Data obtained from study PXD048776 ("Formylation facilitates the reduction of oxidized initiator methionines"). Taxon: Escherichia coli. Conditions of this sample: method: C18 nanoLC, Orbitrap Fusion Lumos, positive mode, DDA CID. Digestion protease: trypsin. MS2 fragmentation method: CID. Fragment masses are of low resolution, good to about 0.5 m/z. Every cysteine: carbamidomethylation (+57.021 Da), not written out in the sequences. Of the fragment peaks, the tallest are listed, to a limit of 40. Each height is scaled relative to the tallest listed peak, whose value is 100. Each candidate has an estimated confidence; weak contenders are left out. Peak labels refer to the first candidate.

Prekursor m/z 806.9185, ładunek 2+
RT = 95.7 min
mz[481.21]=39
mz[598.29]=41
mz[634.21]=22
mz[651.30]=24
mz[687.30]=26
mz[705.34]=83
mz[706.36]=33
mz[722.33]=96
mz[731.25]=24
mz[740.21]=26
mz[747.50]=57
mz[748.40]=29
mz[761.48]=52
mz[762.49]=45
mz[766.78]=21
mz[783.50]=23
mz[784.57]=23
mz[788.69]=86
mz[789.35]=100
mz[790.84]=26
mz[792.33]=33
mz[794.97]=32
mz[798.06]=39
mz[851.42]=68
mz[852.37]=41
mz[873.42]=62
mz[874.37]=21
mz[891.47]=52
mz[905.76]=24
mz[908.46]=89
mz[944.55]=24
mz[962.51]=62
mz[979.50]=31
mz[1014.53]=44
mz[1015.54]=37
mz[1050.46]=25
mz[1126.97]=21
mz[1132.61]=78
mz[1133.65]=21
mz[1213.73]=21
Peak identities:
m/z 481.21: y(4)
m/z 651.30: y(6) +GL
m/z 722.33: y(7) +A
m/z 908.46: y(9) +SV
m/z 979.50: y(10) +A
m/z 1050.46: y(11) +A
m/z 1213.73: y(12) +Y
m/z 634.21: b(6)
m/z 705.34: b(7) +A
m/z 792.33: b(8) +S
m/z 891.47: b(9) +V
m/z 962.51: b(10) +A
m/z 1132.61: b(12) +GL
m/z 687.30: b(7)-18
m/z 873.42: b(9)-18
m/z 944.55: b(10)-18
m/z 798.06: precursor-18^2+
m/z 706.36: b(7) M+1
m/z 874.37: b(9)-18 M+1
m/z 1133.65: b(12) M+1
Peptide call: SALQYAASVAGLM[+15.9949]ITT
Estimated confidence: 99%
Chemical formula: C70H117N17O24S; Monoisotopic mass: 1611.8178 Da; Precursor error: +2.9 ppm; Cleavages seen: 8 of 15; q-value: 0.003; Protein: Chaperonin GroEL (groEL, P0A6F7); Protein positions: 502-517; Precursor neutral mass: 1611.822 Da; Peptide ends: one end was not made by the enzyme